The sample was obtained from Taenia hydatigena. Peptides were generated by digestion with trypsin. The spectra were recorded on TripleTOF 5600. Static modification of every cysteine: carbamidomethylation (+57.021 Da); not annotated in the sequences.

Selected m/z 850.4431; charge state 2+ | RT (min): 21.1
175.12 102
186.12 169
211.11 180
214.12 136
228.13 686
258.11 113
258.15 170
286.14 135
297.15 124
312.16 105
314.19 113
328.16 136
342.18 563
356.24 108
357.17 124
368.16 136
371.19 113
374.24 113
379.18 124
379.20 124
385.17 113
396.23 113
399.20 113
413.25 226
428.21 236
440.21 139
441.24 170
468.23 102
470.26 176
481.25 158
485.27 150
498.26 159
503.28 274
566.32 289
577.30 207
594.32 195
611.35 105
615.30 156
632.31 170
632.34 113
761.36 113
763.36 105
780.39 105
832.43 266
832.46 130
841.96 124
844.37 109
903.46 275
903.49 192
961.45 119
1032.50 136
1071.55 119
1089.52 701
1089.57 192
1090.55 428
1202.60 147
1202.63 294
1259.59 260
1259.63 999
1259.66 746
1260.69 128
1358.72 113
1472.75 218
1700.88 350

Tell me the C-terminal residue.
Lysine, K.

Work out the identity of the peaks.
m/z 186.12: int NV-CO
m/z 211.11: b2-NH3
m/z 214.12: int NV
m/z 228.13: b2
m/z 328.16: int NNV
m/z 342.18: b3
m/z 374.24: y3
m/z 413.25: a4
m/z 441.24: b4
m/z 481.25: b5-NH3
m/z 485.27: y4-H2O
m/z 498.26: b5
m/z 503.28: y4
m/z 594.32: b6-NH3
m/z 611.35: b6
m/z 615.30: y5-NH3
m/z 780.39: b8-NH3
m/z 832.43: y7
m/z 903.49: y8
m/z 1032.50: y9
m/z 1071.55: y10-H2O
m/z 1089.52: y10
m/z 1202.63: y11
m/z 1259.66: y12
m/z 1358.72: y13
m/z 1472.75: y14

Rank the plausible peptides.
LNNVGLGEASLEEQVK, 0.99

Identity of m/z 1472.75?
The peak at m/z 1472.75 is y14: the last 14 residues (NVGLGEASLEEQVK), charge 1+.